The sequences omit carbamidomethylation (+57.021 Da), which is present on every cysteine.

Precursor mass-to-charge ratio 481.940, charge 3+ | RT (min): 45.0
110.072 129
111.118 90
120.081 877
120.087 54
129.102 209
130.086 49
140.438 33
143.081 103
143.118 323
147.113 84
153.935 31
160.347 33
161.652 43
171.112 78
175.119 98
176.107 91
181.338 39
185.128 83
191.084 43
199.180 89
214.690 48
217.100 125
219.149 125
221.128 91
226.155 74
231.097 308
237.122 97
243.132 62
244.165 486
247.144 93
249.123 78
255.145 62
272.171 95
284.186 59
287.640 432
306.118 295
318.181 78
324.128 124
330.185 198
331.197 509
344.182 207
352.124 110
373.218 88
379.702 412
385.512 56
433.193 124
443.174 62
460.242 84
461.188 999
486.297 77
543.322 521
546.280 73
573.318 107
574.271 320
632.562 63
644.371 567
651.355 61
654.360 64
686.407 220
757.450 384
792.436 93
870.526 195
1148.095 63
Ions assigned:
147.113 y1+
244.165 y2+
331.197 y3+
460.242 y4+
573.318 y5+
686.407 y6+
757.450 y7+
870.526 y8+
324.128 b3+
461.188 b4+
231.097 b4++
574.271 b5+
287.640 b5++
344.182 b6++
379.702 b7++
129.102 y1-H2O+
130.086 y1-NH3+
226.155 y2-H2O+
306.118 b3-H2O+
443.174 b4-H2O+
433.193 a4+
546.280 a5+
185.128 LA internal
243.132 LE internal
110.072 Imm-H
Top hit: HADHLLALLESPK (prob. 90%)
Modified residues: none
Elemental formula: C65H106N18O19
Monoisotopic mass: 1442.7882 Da
Source protein: Zinc transporter ZIP4 (SLC39A4, Q6P5W5)
Protein's organism: Homo sapiens
Residues whose order the peaks leave open: H1-D3

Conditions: The sample under study is from Homo sapiens. The experiment used HCD for fragmentation.